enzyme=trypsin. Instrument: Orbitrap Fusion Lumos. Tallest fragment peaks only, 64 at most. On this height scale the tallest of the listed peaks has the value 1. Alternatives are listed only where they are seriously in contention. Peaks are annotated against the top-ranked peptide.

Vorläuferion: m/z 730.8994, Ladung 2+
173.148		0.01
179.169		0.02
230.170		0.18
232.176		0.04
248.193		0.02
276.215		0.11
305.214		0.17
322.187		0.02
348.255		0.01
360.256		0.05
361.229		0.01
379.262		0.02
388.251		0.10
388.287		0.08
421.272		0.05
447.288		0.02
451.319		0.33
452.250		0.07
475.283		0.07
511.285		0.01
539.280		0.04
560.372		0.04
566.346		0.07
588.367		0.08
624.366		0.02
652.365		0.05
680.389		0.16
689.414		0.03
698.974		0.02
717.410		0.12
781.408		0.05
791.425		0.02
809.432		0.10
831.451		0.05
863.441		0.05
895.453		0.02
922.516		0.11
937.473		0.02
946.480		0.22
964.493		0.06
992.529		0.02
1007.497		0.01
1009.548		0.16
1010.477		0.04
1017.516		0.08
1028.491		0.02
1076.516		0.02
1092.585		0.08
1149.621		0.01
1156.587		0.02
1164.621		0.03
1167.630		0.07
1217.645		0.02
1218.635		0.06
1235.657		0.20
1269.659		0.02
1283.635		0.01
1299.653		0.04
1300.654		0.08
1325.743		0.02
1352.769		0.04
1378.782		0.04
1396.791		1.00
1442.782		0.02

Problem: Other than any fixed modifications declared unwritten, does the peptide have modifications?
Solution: Yes, it bears a TMTpro tag on the N-terminus, oxidation on M1 and a TMTpro tag on K7.

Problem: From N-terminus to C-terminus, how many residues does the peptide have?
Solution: Residues: 7.

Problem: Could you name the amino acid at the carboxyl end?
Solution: That is lysine (K).

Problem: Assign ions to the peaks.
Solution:
| m/z | ion |
|---|---|
| 451.32 | y1 |
| 946.48 | b6-CH4SO |
| 305.21 | whole tag |
| 680.39 | y3 |
| 1009.55 | y6 |
| 717.41 | b4-CH4SO |
| 922.52 | y5 |
| 809.43 | y4 |
| 588.37 | b3-CH4SO |
| 475.28 | b2-CH4SO |
| 566.35 | y2 |
| 452.25 | b1 |
| 831.45 | b5-CH4SO |
| 781.41 | b4 |
| 652.37 | b3 |
| 1010.48 | b6 |
| 539.28 | b2 |
| 992.53 | y6-NH3 |
| 791.43 | y4-H2O |
| 895.45 | b5 |
| 624.37 | a3 |
| 511.29 | a2 |

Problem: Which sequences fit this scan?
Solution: (+304.21)-M(+15.99)SLENDK(+304.21)
Confidence: very high, 99%

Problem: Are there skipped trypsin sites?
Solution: None present.

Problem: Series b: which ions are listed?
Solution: b1, b2, b3, b4, b5 and b6.